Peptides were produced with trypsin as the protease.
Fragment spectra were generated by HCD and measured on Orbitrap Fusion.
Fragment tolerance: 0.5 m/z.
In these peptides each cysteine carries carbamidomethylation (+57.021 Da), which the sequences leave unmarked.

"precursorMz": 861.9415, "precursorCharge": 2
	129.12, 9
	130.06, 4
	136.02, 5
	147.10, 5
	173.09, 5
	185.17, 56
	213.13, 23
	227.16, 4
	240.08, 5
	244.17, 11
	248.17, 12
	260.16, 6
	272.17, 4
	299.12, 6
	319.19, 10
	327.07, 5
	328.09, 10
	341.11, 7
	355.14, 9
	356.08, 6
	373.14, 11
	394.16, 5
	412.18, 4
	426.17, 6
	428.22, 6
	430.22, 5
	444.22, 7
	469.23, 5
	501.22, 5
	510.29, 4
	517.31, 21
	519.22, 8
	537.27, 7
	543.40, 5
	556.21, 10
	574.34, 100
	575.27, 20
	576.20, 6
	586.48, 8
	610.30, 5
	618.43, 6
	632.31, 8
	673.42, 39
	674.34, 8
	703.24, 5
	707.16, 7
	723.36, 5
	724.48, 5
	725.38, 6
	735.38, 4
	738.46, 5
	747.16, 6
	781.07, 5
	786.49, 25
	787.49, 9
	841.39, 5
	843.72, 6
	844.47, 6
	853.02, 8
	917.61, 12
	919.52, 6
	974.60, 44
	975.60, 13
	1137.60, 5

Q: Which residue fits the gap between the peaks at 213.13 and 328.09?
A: For a gap of 114.96, the match is aspartate (D), with residue mass 115.03.

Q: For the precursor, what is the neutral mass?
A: 1721.868 Da [(m/z − 1.00728) × 2].

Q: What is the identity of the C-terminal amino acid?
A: Lysine, written K.

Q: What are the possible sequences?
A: LVDGSGGYGMLVGPTATK (high, 99%)

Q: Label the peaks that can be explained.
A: 129.12 (y1-H2O) | 136.02 (Imm-Y) | 147.10 (y1) | 185.17 (a2) | 213.13 (b2) | 248.17 (y2) | 319.19 (y3) | 328.09 (b3) | 444.22 (a5) | 501.22 (a6) | 517.31 (y5) | 574.34 (y6) | 575.27 (y6 iso1) | 673.42 (y7) | 674.34 (y7 iso1) | 786.49 (y8) | 787.49 (y8 iso1) | 853.02 (precursor-H2O^2) | 917.61 (y9) | 919.52 (b10-H2O) | 974.60 (y10) | 975.60 (y10 iso1) | 1137.60 (y11)

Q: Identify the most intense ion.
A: The ion y6 gives the peak at m/z 574.34; it corresponds to the last 6 residues (GPTATK), charge 1+.